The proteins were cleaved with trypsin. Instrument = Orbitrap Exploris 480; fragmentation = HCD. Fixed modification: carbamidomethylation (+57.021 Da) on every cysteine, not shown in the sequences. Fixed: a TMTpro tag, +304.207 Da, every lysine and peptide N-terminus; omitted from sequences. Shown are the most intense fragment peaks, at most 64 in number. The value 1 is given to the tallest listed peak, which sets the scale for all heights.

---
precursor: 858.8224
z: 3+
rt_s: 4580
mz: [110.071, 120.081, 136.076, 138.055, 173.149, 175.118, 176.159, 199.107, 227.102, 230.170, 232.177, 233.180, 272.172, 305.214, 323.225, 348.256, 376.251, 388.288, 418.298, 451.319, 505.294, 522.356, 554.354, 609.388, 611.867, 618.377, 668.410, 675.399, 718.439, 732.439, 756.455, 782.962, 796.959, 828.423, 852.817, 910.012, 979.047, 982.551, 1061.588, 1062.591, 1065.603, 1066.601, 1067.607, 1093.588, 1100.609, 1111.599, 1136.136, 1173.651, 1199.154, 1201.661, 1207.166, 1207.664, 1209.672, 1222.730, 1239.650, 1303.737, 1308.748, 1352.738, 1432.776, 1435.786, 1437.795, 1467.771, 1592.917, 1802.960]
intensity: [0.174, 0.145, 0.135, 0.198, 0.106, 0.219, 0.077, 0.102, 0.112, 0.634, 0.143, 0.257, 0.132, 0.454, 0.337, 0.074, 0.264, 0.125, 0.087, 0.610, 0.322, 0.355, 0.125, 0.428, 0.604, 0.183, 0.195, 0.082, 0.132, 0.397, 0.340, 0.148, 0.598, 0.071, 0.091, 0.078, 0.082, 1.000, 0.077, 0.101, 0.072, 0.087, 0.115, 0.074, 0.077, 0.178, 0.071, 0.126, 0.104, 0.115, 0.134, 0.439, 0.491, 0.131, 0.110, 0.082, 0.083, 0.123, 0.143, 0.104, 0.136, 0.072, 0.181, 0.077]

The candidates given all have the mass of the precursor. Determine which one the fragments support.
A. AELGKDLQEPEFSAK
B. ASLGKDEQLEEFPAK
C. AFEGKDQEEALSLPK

Which one? A, AELGKDLQEPEFSAK. Series b and y, matched ions: 22 for A, 5 for B and 3 for C.

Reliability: confident
Peak labels:
120.081 → immonium F
199.107 → int EP-CO
227.102 → int EP
305.214 → tag ion
348.256 → a1+
376.251 → b1+
451.319 → y1+
505.294 → b2+
522.356 → y2+
554.354 → b5++
609.388 → y3+
611.867 → b6++
618.377 → b3+
668.410 → b7++
675.399 → b4+
718.439 → int LGKD
732.439 → b8++
756.455 → y4+
796.959 → b9++
852.817 → precursor-H2O+++
910.012 → b11++
979.047 → y12++
982.551 → y6+
1093.588 → y7-H2O+
1111.599 → y7+
1222.730 → b6+
1239.650 → y8+
1352.738 → y9+
1467.771 → y10+
1592.917 → b9+